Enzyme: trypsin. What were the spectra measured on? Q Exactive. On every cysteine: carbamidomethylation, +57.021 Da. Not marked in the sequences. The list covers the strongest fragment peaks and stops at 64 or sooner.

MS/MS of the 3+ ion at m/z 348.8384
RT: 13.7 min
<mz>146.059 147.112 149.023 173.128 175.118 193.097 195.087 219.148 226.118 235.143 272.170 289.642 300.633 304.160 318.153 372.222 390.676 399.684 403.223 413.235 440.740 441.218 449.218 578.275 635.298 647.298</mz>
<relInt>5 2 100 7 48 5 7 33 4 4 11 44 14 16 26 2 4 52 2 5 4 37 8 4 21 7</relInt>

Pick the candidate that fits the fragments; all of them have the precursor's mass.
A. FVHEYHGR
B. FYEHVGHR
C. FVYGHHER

Option C. How many b and y ions does each candidate match? 3 for A, 2 for B and 9 for C.

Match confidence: high
Peak labels:
175.118,y1
195.087,GH internal
219.148,a2
289.642,y4^2+
304.160,y2
318.153,y5^2+
390.676,y6-H2O^2+
399.684,y6^2+
441.218,y3
449.218,y7^2+
578.275,y4
635.298,y5